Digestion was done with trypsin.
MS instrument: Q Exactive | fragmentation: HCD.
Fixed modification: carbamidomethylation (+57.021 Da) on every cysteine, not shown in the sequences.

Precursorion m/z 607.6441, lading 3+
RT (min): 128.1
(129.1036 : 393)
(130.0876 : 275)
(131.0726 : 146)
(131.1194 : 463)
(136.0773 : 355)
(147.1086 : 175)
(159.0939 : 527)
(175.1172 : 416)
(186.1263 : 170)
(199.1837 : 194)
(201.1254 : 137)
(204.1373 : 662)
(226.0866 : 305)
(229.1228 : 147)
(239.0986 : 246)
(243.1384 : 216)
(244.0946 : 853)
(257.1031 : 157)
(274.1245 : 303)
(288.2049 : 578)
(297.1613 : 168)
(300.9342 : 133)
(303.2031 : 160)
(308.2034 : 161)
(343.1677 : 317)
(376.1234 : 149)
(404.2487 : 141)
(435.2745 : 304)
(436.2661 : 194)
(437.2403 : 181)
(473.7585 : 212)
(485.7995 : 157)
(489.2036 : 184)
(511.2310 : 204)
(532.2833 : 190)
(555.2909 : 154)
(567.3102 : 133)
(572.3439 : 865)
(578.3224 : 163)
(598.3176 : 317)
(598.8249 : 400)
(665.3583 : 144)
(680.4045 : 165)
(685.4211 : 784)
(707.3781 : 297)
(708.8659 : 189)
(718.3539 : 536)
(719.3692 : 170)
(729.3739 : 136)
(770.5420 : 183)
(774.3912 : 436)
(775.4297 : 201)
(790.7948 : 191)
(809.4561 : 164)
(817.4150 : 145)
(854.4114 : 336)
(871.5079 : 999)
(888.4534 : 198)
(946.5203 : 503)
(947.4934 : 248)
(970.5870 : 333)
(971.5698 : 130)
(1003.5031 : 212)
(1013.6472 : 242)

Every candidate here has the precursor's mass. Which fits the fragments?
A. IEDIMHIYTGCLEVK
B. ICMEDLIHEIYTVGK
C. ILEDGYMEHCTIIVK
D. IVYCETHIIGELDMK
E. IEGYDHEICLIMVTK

Answer: B (ICMEDLIHEIYTVGK).

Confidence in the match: almost certain
Labelled peaks: 129.1036 is y1-H2O, 130.0876 is y1-NH3, 136.0773 is immonium Y, 186.1263 is y2-H2O, 204.1373 is y2, 274.1245 is b2, 303.2031 is y3, 404.2487 is y4, 473.7585 is y8++, 567.3102 is y5, 578.3224 is y10-NH3++, 680.4045 is y6, 708.8659 is y12++, 774.3912 is y13++, 809.4561 is y7, 854.4114 is y14++